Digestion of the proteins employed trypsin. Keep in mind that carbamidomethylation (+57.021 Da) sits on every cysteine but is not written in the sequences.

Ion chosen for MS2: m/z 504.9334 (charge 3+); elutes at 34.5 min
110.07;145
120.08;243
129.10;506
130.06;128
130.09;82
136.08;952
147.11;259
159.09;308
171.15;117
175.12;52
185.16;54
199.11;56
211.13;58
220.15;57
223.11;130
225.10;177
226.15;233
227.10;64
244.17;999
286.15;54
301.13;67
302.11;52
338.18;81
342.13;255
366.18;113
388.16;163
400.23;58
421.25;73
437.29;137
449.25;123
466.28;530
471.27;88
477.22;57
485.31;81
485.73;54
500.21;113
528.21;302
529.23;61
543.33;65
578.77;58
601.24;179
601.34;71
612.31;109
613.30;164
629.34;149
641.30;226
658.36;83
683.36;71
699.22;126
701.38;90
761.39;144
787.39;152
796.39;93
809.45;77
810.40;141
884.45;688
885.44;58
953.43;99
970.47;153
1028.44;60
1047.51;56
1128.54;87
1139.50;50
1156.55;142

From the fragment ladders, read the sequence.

The precursor at m/z 504.9334, charge 3+, has a neutral mass of 1511.778 Da.

y ions in order from the C-terminus, measured from water plus a proton (19.018):
y1 147.11: +128.09 = K
y2 244.17: +97.06 = P
y4 543.33: +299.16 = a gap that fits L/I + W (order open)
y5 658.36: +115.03 = D
y6 787.39: +129.03 = E
y7 884.45: +97.06 = P
y8 1047.51: +163.06 = Y
End of the y ladder to MH+: 465.28 = residues not identified by this step

The b ions, taken from the N-terminus, build up from a proton (1.007):
b? 466.28: +465.27 = residues not identified by this step
b? 629.34: +163.06 = Y
b? 970.47: +341.13 = residues not identified by this step
b? 1156.55: +186.08 = W
How far from the last b ion to MH+ minus water? 338.23 = residues not identified by this step

The complement of y 244.17 lies 113.07 from b 1156.55: L/I

The steps fix [gap 465.27]YPEDWLPK, where a mass stands for residues that they leave open. Any L could be I.

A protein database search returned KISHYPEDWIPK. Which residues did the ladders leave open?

Gap 465.27 -> KISH (465.270)
Total: 1511.777 Da calculated, 1511.778 Da from the precursor.

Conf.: secure, 99%
Ion assignments:
110.07  H immonium
129.10  y1-H2O
130.09  y1-NH3
136.08  Y immonium
147.11  y1
159.09  W immonium
199.11  internal-PE-CO
225.10  internal-SH
226.15  y2-H2O
227.10  internal-PE
244.17  y2
301.13  internal-HY
302.11  internal-DW
338.18  internal-ISH
342.13  internal-PED
388.16  internal-SHY
449.25  b4-NH3
466.28  b4
477.22  b8-NH3^2+
485.73  b8^2+
528.21  internal-PEDW
543.33  y4
578.77  b9^2+
601.34  a5
612.31  b5-NH3
629.34  b5
641.30  internal-PEDWI
658.36  y5
787.39  y6
884.45  y7
953.43  b8-NH3
970.47  b8
1047.51  y8
1128.54  a9
1139.50  b9-NH3
1156.55  b9